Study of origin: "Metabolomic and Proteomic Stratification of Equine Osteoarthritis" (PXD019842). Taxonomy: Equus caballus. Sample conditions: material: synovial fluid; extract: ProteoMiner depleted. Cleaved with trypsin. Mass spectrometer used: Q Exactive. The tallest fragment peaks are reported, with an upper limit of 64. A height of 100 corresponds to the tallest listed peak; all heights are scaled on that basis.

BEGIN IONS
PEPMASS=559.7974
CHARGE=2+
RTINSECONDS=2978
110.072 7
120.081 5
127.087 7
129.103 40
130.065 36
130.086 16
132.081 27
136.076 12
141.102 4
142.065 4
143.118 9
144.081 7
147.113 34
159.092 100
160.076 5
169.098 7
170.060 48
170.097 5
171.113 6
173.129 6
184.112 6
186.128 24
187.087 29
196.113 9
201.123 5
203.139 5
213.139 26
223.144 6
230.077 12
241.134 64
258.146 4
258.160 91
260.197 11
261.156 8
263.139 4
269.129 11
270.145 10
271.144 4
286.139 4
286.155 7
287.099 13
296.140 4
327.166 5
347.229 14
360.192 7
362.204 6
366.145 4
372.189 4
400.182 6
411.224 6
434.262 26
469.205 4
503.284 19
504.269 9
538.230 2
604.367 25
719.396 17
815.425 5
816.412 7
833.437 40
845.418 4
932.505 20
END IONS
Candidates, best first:
* WVNDGLSSLK, near certain, 99%
Mods: none
Molecular formula: C50H79N13O16
Mass error: +3.1 ppm
Intensity explained: 53%
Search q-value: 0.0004
Source protein: Apolipoprotein C-III (APOC3, P0DN28)
Species: Equus caballus
Measured neutral mass: 1117.580 Da
Termini: one end was not made by the enzyme
Order not shown by the fragments: G5-L6
Ions assigned: {"129.10": "y1-H2O", "130.09": "y1-NH3", "143.12": "int. GL-CO", "147.11": "y1", "159.09": "W immonium", "171.11": "int. GL", "173.13": "int. LS-CO", "201.12": "int. LS", "230.08": "int. ND", "258.15": "int. GLS", "258.16": "a2", "260.20": "y2", "286.14": "int. DGL", "286.16": "b2", "287.10": "int. NDG", "347.23": "y3", "400.18": "int. NDGL", "434.26": "y4", "604.37": "y6", "719.40": "y7", "815.43": "y8-H2O", "816.41": "y8-NH3", "833.44": "y8", "932.51": "y9"}